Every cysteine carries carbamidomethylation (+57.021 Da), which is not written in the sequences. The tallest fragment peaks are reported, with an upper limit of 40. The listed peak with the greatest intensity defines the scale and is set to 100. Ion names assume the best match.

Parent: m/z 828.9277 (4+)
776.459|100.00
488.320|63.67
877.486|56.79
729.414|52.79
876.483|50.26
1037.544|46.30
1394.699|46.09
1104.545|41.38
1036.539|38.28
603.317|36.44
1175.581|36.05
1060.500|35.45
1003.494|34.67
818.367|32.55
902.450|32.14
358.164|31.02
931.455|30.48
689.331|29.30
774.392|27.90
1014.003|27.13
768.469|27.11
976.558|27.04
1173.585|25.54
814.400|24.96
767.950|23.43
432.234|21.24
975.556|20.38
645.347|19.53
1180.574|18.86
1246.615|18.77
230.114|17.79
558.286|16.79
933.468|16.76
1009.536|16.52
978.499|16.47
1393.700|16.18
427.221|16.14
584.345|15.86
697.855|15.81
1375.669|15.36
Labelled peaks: y5 = 558.286 | y6 +M = 689.331 | y7 +E = 818.367 | y8 +L = 931.455 | y9 +E = 1060.500 | y10 +L = 1173.585 | y21++ = 1175.581 | b15++ = 814.400 | b18++ +ISQ = 978.499 | b19++ +A = 1014.003 | y4-NH3 = 427.221
Peptide candidates:
1) IVKPNGEKPDEFESGISQALLELEMNSD(-h2o)LK 30%
2) IVKPNGEKPDEFESGISQALLELEMNS(-h2o)DLK 10%
The peaks do not settle the modification site.
Precursor neutral mass: 3311.682 Da

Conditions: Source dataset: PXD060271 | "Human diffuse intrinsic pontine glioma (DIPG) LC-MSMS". Taxon: Homo sapiens. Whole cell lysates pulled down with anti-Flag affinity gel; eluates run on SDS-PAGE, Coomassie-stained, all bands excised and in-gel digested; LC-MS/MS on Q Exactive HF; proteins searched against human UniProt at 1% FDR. Sample conditions: material: cells; extract: anti-Flag immunoprecipitation. Cleaved with trypsin. Note that the data were acquired on Q Exactive HF with HCD fragmentation.